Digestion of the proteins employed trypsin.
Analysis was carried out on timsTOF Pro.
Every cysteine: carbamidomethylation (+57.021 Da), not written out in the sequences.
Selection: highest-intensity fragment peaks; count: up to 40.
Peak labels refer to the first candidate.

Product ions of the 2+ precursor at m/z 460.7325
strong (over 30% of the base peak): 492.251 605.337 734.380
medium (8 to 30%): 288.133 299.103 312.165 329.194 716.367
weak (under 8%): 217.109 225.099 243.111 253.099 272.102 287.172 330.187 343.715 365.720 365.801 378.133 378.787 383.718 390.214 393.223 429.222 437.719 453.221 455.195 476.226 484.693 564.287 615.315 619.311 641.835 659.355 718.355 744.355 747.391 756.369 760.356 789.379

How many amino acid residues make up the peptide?
Number of residues: 7.

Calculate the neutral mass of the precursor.
919.450 Da, obtained as 2 × (m/z − 1.00728).

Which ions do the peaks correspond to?
329.19 y3, 492.25 y4, 605.34 y5, 734.38 y6, 429.22 b3, 312.17 y3-NH3, 716.37 y6-H2O, 288.13 a2

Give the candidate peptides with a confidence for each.
WELYPGR
Confidence: confident, 99%

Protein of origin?
TCL1 family AKT coactivator B (TCL1B, G3N1Y7), residues 86 to 92.

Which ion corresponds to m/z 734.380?
The identity of the m/z 734.380 peak is y6: the last 6 residues (ELYPGR), charge 1+.

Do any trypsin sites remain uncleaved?
The peptide contains none.